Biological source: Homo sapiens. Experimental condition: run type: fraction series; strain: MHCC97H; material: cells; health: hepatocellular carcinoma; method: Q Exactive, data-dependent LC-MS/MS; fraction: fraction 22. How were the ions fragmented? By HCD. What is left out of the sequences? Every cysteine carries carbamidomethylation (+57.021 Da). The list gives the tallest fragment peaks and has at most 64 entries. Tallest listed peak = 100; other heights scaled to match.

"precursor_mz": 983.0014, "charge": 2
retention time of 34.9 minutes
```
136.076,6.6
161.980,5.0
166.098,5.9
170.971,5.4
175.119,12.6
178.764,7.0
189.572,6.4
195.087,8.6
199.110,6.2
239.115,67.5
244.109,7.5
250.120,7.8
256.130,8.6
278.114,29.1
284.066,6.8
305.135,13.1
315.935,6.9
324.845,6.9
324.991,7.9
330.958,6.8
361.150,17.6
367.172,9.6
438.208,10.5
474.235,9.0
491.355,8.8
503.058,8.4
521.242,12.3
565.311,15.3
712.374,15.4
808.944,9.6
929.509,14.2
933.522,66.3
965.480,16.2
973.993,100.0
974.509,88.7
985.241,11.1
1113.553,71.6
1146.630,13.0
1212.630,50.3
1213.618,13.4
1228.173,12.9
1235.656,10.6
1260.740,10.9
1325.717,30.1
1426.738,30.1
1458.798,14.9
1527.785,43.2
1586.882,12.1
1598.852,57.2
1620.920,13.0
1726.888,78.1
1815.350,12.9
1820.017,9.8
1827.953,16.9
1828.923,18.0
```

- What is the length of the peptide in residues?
  17 amino acid residues.

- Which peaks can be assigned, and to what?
  175.119 -> y1; 565.311 -> y5; 712.374 -> y6; 1113.553 -> y9; 1212.630 -> y10; 1325.717 -> y11; 1426.738 -> y12; 1527.785 -> y13; 1598.852 -> y14; 1726.888 -> y15; 1827.953 -> y16; 239.115 -> b2; 367.172 -> b3; 438.208 -> b4; 521.242 -> b5-H2O; 973.993 -> p-H2O++; 974.509 -> p-NH3++; 278.114 -> internal-GGY; 136.076 -> imm. Y

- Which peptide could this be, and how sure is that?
  1) HTQATTLVCQIFGGYLR 0.99